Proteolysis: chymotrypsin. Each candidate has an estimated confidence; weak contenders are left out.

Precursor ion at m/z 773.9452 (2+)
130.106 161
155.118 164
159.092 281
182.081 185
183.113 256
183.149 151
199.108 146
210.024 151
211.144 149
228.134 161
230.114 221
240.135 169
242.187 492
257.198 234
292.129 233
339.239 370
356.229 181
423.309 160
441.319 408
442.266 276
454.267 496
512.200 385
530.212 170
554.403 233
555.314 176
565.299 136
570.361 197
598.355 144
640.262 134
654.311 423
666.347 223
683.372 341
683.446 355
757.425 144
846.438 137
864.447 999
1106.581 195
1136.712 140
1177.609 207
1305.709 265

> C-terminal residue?
Residue: tyrosine (Y).

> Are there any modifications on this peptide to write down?
No, none to report.

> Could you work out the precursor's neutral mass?
Taking the proton mass 1.00728 off the m/z and then multiplying by 2 gives 1545.876 Da.

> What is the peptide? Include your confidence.
IKKALEPLKDTQY (0.99)

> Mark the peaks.
182.081 = y1 | 183.149 = internal PL-CO | 211.144 = internal PL | 230.114 = internal TQ | 242.187 = b2 | 257.198 = internal KK | 292.129 = y2-H2O | 339.239 = internal PLK | 423.309 = b4-H2O | 441.319 = b4 | 442.266 = internal KALE | 454.267 = internal PLKD | 554.403 = b5 | 555.314 = internal PLKDT | 654.311 = y5 | 683.372 = internal PLKDTQ | 683.446 = b6 | 846.438 = y7-H2O | 864.447 = y7 | 1106.581 = y9 | 1136.712 = b10 | 1177.609 = y10 | 1305.709 = y11

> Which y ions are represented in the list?
y1, y5, y7, y9, y10 and y11.

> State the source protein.
Delta(12) fatty acid desaturase fat-2 (fat-2, G5EGA5), residues 317 to 329.

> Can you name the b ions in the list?
b2, b4, b5, b6 and b10.